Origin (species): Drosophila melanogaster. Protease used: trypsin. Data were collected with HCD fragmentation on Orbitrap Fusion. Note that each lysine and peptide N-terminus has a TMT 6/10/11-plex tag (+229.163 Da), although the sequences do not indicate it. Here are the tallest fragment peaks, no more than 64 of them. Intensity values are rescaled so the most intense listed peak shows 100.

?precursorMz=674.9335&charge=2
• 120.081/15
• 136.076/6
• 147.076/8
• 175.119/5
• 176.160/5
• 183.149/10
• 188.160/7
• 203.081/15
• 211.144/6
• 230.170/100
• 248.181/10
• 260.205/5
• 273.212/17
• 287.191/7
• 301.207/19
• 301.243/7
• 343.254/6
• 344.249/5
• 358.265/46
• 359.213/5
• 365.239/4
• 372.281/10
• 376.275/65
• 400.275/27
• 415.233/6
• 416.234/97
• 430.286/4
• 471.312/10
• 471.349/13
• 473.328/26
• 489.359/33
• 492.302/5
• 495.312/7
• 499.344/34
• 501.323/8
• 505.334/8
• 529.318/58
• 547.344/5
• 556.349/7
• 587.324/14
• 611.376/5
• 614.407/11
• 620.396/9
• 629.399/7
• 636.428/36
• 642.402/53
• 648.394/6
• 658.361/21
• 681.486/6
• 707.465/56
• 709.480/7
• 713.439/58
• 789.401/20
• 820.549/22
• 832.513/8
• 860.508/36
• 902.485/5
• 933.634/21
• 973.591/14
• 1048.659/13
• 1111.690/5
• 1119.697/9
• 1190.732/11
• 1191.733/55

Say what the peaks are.
mz,ion
120.081,imm F
230.170,cleaved tag
273.212,a1
301.207,b1
358.265,y1-H2O
376.275,y1
416.234,b2
471.349,y2-H2O
489.359,y2
501.323,a3
529.318,b3
614.407,a4
636.428,y3
642.402,b4
707.465,y4
713.439,b5
820.549,y5
832.513,a6
860.508,b6
933.634,y6
973.591,b7
1048.659,y7

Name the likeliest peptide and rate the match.
1) ADLIAFLK, 0.99